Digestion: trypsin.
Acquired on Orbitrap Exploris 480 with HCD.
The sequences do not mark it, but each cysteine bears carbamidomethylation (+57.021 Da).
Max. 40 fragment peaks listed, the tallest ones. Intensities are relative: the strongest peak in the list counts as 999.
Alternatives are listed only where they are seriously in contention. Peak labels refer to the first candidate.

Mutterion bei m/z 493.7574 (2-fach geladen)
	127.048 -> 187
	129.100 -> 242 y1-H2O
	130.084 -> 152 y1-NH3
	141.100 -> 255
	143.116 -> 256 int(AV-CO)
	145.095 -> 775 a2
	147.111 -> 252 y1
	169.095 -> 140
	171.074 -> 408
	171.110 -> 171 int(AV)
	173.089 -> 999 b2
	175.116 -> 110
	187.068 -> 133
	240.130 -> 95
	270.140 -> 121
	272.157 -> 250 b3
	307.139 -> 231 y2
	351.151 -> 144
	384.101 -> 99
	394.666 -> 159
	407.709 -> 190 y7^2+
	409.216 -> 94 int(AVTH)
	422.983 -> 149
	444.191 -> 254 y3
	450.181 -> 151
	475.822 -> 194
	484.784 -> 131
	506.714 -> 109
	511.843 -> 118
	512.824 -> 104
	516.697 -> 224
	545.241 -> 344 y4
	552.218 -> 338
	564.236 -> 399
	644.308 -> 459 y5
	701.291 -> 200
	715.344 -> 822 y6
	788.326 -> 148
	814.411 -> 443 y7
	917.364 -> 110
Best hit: TAVAVTHCK [99%]
Mods: only the fixed ones
Elemental formula: C41H71N13O13S
Calculated mass: 985.5015 Da
Error: -1.3 ppm
Share of listed intensity explained: 58%
Cleavages seen: 7 of 8
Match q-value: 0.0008
Observed mass: 985.500 Da
Order taken from the database: T1-A2